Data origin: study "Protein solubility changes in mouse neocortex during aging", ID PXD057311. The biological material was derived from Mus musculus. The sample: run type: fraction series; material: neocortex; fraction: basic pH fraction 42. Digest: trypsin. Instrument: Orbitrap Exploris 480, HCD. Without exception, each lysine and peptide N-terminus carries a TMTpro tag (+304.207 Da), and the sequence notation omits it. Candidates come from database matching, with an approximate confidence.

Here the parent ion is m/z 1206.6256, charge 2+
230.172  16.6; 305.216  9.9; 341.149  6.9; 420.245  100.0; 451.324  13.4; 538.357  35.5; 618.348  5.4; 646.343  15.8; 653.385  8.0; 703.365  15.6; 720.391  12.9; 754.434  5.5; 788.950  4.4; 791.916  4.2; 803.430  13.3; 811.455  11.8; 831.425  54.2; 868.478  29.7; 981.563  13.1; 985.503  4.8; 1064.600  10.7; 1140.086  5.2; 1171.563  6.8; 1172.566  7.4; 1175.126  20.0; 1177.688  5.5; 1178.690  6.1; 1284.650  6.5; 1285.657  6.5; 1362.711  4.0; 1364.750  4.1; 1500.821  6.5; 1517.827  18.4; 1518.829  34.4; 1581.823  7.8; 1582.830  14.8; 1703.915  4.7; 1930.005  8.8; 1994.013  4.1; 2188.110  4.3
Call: DPEGQPGGELM[Oxidation]LGGTDSK (confidence 99%)
Mods: oxidation on M11 | Chemical formula: C89[13C]14H168N22[15N]4O37S | Monoisotopic mass: 2411.2136 Da | Precursor error: +9.6 ppm | Explained intensity: 76% | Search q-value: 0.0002 | Measured neutral mass: 2411.237 Da
What each peak is:
230.172  16.6 ?; 305.216  9.9 intact tag; 341.149  6.9 internal PGGE; 420.245  100.0 b1; 451.324  13.4 y1; 538.357  35.5 y2; 618.348  5.4 a3; 646.343  15.8 b3; 653.385  8.0 y3; 703.365  15.6 b4; 720.391  12.9 ?; 754.434  5.5 y4; 788.950  4.4 ?; 791.916  4.2 ?; 803.430  13.3 a5; 811.455  11.8 y5; 831.425  54.2 b5; 868.478  29.7 y6; 981.563  13.1 y7; 985.503  4.8 b7; 1064.600  10.7 y8-CH4SO; 1140.086  5.2 ?; 1171.563  6.8 b9; 1172.566  7.4 b9 M+1; 1175.126  20.0 ?; 1177.688  5.5 y9-CH4SO; 1178.690  6.1 y9-CH4SO M+1; 1284.650  6.5 b10; 1285.657  6.5 b10 M+1; 1362.711  4.0 ?; 1364.750  4.1 ?; 1500.821  6.5 ?; 1517.827  18.4 y13-CH4SO; 1518.829  34.4 ?; 1581.823  7.8 y13; 1582.830  14.8 y13 M+1; 1703.915  4.7 ?; 1930.005  8.8 ?; 1994.013  4.1 ?; 2188.110  4.3 ?